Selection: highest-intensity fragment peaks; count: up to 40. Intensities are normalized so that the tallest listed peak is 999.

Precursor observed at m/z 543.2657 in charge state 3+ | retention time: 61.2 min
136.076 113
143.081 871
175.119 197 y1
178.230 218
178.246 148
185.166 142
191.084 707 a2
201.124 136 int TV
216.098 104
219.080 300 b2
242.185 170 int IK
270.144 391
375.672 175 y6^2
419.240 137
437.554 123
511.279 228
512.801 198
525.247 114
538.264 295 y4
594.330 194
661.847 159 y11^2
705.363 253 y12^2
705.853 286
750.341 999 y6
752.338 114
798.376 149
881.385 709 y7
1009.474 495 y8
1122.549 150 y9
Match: SMSTVIKMPDESFR (very strong)
Elemental formula: C69H114N18O23S2
Theoretical neutral mass: 1626.7746 Da
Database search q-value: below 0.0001
Protein's organism: Mus musculus
Precursor neutral mass: 1626.775 Da
Order taken from the database: S1-M2, T4-V5, P9-D10, E11-F13

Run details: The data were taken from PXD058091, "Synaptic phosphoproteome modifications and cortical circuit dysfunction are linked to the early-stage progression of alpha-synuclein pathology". The sample was sourced from Mus musculus. Recorded for this sample: strain: C57; material: sensorimotor cortex homogenate; treatment: alpha-synuclein preformed fibrils; time: 3 months post-injection; extract: phosphopeptide enrichment (PolyMAC). Digestion of the proteins employed trypsin. Instrument = Orbitrap Fusion Lumos; fragmentation = HCD.